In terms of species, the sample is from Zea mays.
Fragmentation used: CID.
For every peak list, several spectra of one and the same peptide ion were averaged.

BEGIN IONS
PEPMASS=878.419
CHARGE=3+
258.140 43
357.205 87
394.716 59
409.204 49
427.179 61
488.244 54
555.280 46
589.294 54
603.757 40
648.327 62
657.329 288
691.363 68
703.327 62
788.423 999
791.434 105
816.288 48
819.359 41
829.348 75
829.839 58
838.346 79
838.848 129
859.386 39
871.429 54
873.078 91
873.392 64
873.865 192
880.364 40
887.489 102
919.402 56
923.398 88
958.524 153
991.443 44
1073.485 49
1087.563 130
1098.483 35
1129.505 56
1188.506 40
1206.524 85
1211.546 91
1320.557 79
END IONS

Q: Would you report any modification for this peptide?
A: Yes. What should be reported: carbamidomethylation on C20.

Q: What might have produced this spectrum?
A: SGLVMTNDTADTNPEEAVPC[+57.0215]IALSK
Confidence: 99%
Runners-up: none

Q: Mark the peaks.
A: 788.423 is y7, 657.329 is y12^2, 958.524 is y9, 1087.563 is y10, 887.489 is y8, 357.205 is b4, 1206.524 is b12, 1320.557 is b13, 691.363 is y6, 703.327 is b7, 648.327 is y12-H2O^2, 427.179 is PEEA internal, 394.716 is y7^2, 919.402 is b9, 488.244 is b5, 589.294 is b6, 1073.485 is y20^2, 555.280 is PC[+57.0215]IAL internal, 258.140 is b3, 1188.506 is b12-H2O

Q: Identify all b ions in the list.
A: b3, b4, b5, b6, b7, b9, b12 and b13.